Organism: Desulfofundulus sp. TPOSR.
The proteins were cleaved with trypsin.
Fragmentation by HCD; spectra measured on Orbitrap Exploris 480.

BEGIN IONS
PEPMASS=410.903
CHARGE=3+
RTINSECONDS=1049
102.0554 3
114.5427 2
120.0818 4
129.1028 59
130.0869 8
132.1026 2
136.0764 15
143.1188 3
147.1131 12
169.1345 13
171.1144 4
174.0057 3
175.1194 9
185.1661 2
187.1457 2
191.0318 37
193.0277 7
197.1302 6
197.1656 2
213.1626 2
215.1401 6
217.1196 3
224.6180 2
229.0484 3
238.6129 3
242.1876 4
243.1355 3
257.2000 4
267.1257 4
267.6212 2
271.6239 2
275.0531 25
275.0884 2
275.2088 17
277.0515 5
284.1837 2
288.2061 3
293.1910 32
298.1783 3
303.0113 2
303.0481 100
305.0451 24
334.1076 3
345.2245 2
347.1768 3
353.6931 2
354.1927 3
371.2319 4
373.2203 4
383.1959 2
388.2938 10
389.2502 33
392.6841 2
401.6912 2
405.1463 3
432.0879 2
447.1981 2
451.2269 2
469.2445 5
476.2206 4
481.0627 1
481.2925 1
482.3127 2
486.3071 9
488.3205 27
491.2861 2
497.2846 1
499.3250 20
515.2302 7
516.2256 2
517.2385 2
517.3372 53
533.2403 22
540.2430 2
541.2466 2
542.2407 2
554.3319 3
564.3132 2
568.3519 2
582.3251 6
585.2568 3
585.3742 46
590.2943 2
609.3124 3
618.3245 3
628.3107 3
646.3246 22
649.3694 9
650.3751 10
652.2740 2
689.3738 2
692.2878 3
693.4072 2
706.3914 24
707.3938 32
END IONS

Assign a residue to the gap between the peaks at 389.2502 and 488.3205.
Spacing 99.0703 -> valine (V), residue mass 99.0684.

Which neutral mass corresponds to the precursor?
Mass (neutral) 1229.687 Da, computed as (m/z − 1.00728) × 3.

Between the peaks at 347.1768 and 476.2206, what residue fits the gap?
Delta = 129.0438; match: glutamate (E) (residue mass 129.0426).

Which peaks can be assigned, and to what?
175.1194 y1 +R
288.2061 y2 +I
389.2502 y3 +T
488.3205 y4 +V
585.3742 y5 +P
293.1910 y5^2+
347.1768 b3 +KAM(+15.99)
476.2206 b4 +E
238.6129 b4^2+
533.2403 b5 +G
267.1257 b5^2+
646.3246 b6 +L
568.3519 y5-NH3
284.1837 y5-H2O^2+
469.2445 b5-CH4SO
515.2302 b5-H2O
582.3251 b6-CH4SO
628.3107 b6-H2O
298.1783 internal PVT
334.1076 internal M(+15.99)EG
405.1463 internal AM(+15.99)EG
102.0554 E immonium

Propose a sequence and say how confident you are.
KAM(+15.99)EGLPVTIR (0.99)

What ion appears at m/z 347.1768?
mz=347.1768; ion=b3; description=the first 3 residues (KAM), charge 1+

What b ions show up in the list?
b3, b4, b5 and b6.